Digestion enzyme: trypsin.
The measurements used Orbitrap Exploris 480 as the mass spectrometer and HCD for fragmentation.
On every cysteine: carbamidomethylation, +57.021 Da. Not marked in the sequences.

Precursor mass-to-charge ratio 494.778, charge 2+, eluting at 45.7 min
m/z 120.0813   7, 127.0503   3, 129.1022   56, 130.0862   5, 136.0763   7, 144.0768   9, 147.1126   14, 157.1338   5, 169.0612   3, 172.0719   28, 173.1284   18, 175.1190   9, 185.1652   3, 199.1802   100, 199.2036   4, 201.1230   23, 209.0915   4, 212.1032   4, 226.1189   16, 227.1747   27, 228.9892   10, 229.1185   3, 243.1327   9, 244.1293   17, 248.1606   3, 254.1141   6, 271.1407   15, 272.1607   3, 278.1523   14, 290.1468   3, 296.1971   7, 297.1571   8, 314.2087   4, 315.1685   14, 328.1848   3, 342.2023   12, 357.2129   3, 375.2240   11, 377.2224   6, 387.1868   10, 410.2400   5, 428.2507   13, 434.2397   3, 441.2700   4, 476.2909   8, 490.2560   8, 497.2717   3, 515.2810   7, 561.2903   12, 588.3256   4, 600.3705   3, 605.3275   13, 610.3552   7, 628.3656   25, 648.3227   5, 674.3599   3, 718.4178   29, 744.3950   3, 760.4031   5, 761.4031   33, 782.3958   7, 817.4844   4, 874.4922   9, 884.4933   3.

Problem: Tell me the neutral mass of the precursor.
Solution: The m/z less the proton mass (1.00728), all multiplied by 2, is 987.541 Da.

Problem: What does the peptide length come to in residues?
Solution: Peptide length = 9 residues.

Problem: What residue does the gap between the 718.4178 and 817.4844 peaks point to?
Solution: The peaks are 99.0666 apart, matching valine (V) with residue mass 99.0684.

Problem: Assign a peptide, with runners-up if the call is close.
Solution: NGVLEVVMK (very strong, 99%)

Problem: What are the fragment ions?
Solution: {"147.1126": "y1", "278.1523": "y2", "377.2224": "y3", "476.2909": "y4", "605.3275": "y5", "718.4178": "y6", "817.4844": "y7", "172.0719": "b2", "271.1407": "b3", "129.1022": "y1-H2O", "130.0862": "y1-NH3", "254.1141": "b3-NH3", "144.0768": "a2", "328.1848": "EVV internal", "342.2023": "VLE internal", "441.2700": "VLEV internal"}

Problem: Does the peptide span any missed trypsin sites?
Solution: No.

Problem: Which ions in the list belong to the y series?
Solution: y1, y2, y3, y4, y5, y6 and y7.

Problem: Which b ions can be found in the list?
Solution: b2 and b3.

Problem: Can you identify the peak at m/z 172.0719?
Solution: The signal at m/z 172.0719 is annotated b2: the first 2 residues (NG), charge 1+.